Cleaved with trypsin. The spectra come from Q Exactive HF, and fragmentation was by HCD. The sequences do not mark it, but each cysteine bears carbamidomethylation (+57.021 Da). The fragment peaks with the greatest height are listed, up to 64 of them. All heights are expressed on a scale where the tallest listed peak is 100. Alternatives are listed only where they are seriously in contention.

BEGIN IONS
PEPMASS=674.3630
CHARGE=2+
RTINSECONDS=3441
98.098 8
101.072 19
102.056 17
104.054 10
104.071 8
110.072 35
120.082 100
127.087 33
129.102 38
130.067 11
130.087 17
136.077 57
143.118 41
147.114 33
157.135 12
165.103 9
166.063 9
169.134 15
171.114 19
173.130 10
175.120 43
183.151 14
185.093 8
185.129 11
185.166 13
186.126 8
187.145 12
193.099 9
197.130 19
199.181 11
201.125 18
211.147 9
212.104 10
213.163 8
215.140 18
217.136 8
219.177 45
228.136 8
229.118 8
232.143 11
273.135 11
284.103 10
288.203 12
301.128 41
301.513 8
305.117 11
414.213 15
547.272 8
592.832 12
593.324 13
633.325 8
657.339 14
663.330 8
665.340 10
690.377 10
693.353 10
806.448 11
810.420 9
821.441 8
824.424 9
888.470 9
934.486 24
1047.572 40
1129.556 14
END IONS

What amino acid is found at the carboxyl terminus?
It is arginine (R).

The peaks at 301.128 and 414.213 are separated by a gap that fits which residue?
Taking the difference yields 113.085, in agreement with leucine or isoleucine (L/I), residue mass 113.084.

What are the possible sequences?
YHLQLFEELR
Match probability: 99%
Alternative assignments: none close

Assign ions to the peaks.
{"175.120": "y1+", "288.203": "y2+", "693.353": "y5+", "806.448": "y6+", "934.486": "y7+", "1047.572": "y8+", "592.832": "y9++", "301.128": "b2+", "414.213": "b3+", "273.135": "a2+", "665.340": "precursor-H2O++", "101.072": "Imm-Q", "102.056": "Imm-E", "110.072": "Imm-H", "120.082": "Imm-F", "136.077": "Imm-Y"}